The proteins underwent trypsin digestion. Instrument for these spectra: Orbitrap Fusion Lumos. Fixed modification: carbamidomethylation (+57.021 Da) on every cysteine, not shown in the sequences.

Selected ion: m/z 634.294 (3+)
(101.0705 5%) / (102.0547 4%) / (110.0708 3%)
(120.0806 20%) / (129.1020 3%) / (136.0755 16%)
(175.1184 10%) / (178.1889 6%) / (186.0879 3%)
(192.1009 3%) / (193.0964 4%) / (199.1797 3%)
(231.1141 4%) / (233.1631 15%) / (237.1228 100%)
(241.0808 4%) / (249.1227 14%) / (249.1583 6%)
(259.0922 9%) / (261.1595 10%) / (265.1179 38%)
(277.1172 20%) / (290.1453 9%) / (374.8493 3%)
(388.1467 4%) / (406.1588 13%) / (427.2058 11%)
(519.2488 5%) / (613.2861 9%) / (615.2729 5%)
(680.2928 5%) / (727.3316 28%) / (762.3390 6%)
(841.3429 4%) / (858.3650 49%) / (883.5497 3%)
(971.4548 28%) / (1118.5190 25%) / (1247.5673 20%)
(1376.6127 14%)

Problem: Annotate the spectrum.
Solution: {"y_1": 175.1184, "y_2": 290.1453, "y_3": 427.2058, "y_4": 613.2861, "y_5": 727.3316, "y_6": 858.3650, "y_7": 971.4548, "y_8": 1118.5190, "y_9": 1247.5673, "y_10": 1376.6127, "y_11++": 762.3390, "b_2": 265.1179, "y_6-NH3": 841.3429, "y_9-H2O++": 615.2729, "y_10-NH3++": 680.2928, "a_2": 237.1228, "internal LF-CO": 233.1631, "internal EE-H2O": 241.0808, "internal FE-CO": 249.1227, "internal EE": 259.0922, "internal LF": 261.1595, "internal FE": 277.1172, "internal FEE": 406.1588, "internal LFEE": 519.2488, "immonium E": 102.0547, "immonium H": 110.0708, "immonium F": 120.0806, "immonium Y": 136.0755}

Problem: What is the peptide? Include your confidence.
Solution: TYLFEEFLMNWHDR
Confidence: near certain, 99%